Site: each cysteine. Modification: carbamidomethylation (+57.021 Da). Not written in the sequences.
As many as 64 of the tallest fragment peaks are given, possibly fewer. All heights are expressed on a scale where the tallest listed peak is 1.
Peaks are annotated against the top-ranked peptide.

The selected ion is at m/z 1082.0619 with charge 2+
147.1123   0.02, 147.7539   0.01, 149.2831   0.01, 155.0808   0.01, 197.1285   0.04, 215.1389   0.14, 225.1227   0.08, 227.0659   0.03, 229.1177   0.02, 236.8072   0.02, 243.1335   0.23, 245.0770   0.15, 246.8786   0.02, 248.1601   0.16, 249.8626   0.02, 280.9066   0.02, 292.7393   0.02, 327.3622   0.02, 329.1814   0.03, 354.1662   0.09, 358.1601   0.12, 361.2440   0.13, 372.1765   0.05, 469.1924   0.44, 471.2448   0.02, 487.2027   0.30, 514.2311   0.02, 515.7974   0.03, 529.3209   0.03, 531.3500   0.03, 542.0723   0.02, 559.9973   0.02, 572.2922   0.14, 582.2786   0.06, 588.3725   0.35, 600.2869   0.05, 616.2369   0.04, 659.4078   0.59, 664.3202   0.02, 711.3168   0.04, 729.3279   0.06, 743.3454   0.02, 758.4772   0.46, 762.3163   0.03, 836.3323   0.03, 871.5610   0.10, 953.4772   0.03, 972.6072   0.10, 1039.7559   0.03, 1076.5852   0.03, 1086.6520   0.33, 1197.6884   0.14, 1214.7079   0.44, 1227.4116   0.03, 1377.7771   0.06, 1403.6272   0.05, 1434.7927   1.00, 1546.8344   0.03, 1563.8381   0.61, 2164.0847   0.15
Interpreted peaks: 147.1123 is y(1) | 215.1389 is a(2) | 225.1227 is b(2)-18 | 227.0659 is int ED-18 | 229.1177 is int DL | 243.1335 is b(2) | 245.0770 is int ED | 248.1601 is y(2) | 329.1814 is int NTI | 354.1662 is b(3)-18 | 358.1601 is int LED | 361.2440 is y(3) | 372.1765 is b(3) | 469.1924 is b(4)-18 | 471.2448 is int LEDL | 487.2027 is b(4) | 531.3500 is y(5) | 572.2922 is a(5) | 582.2786 is b(5)-18 | 588.3725 is y(6) | 600.2869 is b(5) | 659.4078 is y(7) | 711.3168 is b(6)-18 | 729.3279 is b(6) | 758.4772 is y(8) | 871.5610 is y(9) | 972.6072 is y(10) | 1086.6520 is y(11) | 1197.6884 is y(12)-17 | 1214.7079 is y(12) | 1377.7771 is y(13) | 1434.7927 is y(14) | 1563.8381 is y(15)
Possible identities:
1) ELEDLEGYQNTIVAGGLITK [99%]
Modified residues: none | Precursor error: -0.7 ppm | Share of listed intensity explained: 89% | Bond coverage: 17 of 19 | Protein match: Pre-mRNA-processing factor 40 homolog A (Prpf40a, Q9R1C7) | Position in protein: 214-233 | Protein's organism: Mus musculus | Measured neutral mass: 2162.109 Da

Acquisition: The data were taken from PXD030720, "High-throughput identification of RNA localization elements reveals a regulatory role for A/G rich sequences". Sampled organism(s): Mus musculus. The study identifies RNA sequence elements in mouse 3′ UTRs that direct transcripts to neurites, using a massively parallel reporter assay in neuronal cell lines. Proteins binding the identified localization elements were found by pull-down with desthiobiotinylated RNA probes from lysates of differentiated CAD or N2a cells, followed by LC-MS/MS. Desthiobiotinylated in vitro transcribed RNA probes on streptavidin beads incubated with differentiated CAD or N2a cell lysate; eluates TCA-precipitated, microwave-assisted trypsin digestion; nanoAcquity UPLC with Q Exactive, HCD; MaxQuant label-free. Conditions of this sample: material: RNA pull-down eluate from differentiated neuronal cell lysate; extract: desthiobiotinylated RNA affinity purification. Protein cleavage by trypsin. Acquisition was done on Q Exactive HF. Multiply charged fragments may be listed at their singly charged m/z, since the data were charge-deconvoluted.